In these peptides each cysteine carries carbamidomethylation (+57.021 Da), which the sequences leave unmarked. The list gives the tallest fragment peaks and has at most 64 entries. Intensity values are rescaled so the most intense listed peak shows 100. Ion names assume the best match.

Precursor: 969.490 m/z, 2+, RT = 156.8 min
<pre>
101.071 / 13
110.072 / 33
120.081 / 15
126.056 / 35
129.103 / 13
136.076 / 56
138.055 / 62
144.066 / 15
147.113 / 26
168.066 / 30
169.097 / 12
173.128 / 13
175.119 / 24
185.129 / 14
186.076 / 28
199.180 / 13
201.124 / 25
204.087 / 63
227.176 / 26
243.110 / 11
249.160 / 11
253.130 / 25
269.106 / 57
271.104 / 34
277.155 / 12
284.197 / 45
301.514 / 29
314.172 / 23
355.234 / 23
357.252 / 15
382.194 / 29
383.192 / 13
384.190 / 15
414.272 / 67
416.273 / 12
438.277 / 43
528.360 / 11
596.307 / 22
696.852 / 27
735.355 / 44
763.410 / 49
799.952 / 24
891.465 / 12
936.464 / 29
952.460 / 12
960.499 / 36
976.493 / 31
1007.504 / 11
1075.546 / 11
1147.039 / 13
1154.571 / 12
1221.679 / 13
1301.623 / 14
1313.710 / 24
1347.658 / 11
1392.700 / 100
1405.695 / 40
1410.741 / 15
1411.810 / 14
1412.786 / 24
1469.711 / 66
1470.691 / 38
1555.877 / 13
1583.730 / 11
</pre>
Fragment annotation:
m/z 120.081: imm(F)
m/z 129.103: y1-H2O
m/z 136.076: imm(Y)
m/z 147.113: y1
m/z 284.197: b3
m/z 355.234: b4
m/z 357.252: y3
m/z 735.355: y13^2
m/z 936.464: y8
m/z 960.499: precursor-H2O^2
m/z 1007.504: y9
m/z 1154.571: y10
m/z 1301.623: y11
m/z 1405.695: y13-CH4SO
m/z 1469.711: y13
m/z 1583.730: y14
Best match: GLLANPAM[+15.9949]FAGYEETPLK
Estimated probability: 0.99
Next best: nothing close
Modified residues: oxidation on M8
Formula: C88H136N20O27S
Calculated monoisotopic mass: 1936.9605 Da
Share of listed intensity explained: 27%
Bonds covered: 9 of 17
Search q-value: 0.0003
Residues whose order the peaks leave open: G1-L3, P6-A7, G11-T15, P16-L17

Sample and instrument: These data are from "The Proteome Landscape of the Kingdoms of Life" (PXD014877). The sample: organism: Gallus gallus; fraction: high-pH fraction 7. The digestion used trypsin. Instrument and fragmentation method: Q Exactive, HCD.